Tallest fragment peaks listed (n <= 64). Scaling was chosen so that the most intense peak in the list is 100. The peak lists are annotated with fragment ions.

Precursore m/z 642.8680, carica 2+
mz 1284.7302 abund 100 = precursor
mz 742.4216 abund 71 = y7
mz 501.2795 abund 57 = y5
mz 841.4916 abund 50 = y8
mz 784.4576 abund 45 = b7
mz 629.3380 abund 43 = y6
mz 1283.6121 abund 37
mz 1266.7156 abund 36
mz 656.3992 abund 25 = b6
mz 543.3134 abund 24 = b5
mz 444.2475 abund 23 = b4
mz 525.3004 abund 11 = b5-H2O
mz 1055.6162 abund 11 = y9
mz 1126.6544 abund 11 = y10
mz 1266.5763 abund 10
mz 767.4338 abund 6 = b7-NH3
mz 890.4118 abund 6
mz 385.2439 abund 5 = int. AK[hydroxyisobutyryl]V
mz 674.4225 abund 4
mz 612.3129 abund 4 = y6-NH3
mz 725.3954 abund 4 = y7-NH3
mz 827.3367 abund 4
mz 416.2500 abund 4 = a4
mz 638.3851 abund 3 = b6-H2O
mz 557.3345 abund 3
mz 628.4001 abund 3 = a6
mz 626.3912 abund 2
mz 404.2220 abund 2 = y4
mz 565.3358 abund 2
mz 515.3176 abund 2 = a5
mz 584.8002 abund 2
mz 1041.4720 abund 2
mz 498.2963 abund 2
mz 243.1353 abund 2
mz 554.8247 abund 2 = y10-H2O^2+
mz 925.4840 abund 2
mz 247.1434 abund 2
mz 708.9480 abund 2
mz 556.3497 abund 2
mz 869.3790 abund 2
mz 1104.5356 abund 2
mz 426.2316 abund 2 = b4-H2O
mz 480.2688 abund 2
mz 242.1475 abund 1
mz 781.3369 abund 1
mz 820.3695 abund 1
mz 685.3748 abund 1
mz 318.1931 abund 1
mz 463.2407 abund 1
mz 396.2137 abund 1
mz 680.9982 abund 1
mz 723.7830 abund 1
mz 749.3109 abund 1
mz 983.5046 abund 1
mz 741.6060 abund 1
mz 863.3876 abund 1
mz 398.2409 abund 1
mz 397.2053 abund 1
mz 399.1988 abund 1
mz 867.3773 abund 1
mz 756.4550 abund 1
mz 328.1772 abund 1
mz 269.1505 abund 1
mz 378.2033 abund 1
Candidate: GTAK[hydroxyisobutyryl]VLQPSAAR (highly likely)
Modified residues: hydroxyisobutyrylation on K4
Theoretical neutral mass: 1283.7197 Da
Bonds covered: 7 of 11
Organism: Mus musculus
Observed mass: 1283.721 Da
Order not fixed by the main ion series: G1-T2, S9-R12

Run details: Biological source: Mus musculus. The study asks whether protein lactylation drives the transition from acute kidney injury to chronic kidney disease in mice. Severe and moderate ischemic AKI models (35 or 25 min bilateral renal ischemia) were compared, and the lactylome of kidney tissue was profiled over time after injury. Proteolytic enzyme: trypsin. MS instrument: timsTOF Pro. Fragments with a clear isotope pattern were recalculated as singly charged ions.